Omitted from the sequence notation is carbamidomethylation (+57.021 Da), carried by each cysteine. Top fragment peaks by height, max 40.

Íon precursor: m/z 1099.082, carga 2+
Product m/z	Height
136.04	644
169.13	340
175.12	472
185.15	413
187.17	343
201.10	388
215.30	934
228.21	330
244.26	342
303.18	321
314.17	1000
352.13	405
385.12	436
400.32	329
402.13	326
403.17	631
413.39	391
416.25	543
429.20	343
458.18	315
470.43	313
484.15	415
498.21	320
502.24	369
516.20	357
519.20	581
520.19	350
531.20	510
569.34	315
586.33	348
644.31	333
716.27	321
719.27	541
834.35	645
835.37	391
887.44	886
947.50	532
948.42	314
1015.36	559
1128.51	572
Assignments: 175.12 -> y1, 187.17 -> a2, 303.18 -> y2, 314.17 -> b3, 416.25 -> y3, 531.20 -> y4, 644.31 -> y5, 887.44 -> y7, 1015.36 -> y8, 1128.51 -> y9
Rank 1: TLVINADENVLQGWLDLQR
Confidence: very high
Elemental formula: C97H157N27O31 | Calculated monoisotopic mass: 2196.1539 Da | Observed mass: 2196.149 Da | Order taken from the database: T1-V3, I4-V10, G13-W14

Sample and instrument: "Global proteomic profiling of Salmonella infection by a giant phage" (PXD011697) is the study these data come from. Species: Salmonella phage SPN3US. Recorded for this sample: material: cells; medium: M9CA medium with glucose. Protein cleavage by trypsin. Instrument | Orbitrap Fusion Lumos. Fragments were measured at unit resolution, so match them within 0.5 m/z.